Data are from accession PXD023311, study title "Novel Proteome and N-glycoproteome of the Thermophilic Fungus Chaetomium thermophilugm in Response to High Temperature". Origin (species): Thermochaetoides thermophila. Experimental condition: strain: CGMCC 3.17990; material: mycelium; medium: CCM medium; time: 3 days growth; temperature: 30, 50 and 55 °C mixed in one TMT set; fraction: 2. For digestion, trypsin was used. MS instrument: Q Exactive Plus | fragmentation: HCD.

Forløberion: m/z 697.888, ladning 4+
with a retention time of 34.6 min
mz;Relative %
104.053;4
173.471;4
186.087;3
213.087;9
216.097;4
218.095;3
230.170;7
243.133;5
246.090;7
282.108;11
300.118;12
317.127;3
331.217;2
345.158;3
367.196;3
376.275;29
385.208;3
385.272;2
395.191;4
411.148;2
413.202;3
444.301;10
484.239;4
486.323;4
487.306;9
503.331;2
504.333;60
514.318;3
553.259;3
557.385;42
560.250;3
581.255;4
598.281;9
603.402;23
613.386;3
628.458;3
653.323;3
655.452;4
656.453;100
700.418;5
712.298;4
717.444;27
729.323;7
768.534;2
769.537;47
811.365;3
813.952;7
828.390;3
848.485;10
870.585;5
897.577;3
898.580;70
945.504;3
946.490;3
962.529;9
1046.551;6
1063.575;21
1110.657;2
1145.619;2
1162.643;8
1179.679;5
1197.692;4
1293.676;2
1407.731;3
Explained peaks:
104.053 M immonium
186.087 internal-AN
213.087 internal-PD
216.097 internal-TN
218.095 internal-NM-CO
230.170 cleaved tag
243.133 internal-IE
246.090 internal-NM
282.108 internal-PDS-H2O
300.118 internal-PDS
317.127 internal-ANM
331.217 b1
345.158 internal-NMV
376.275 y1
413.202 internal-PDSL
444.301 b2
484.239 internal-PDSLA
486.323 y2-H2O
487.306 y2-NH3
504.333 y2
557.385 b3
598.281 internal-PDSLAN
603.402 y3
628.458 a4
656.453 b4
700.418 y4-NH3
717.444 y4
769.537 b5
848.485 y5
870.585 a6
898.580 b6
945.504 y6-NH3
962.529 y6
1046.551 y7-NH3
1063.575 y7
1110.657 b8
1145.619 y8-NH3
1162.643 y8
1179.679 b9-H2O
1197.692 b9
1293.676 y9
1407.731 y10
Top hit: [TMT6plex]-TILVIEPDSLANMVTNMNVQK[TMT6plex], 99%
Formula: C116[13C]8H212N28[15N]2O37S2
Cleavages seen: 18 of 20
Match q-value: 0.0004
Protein match: Glucanase (CTHT_0050750, G0SD43)
Species: Chaetomium thermophilum
Neutral mass: 2787.523 Da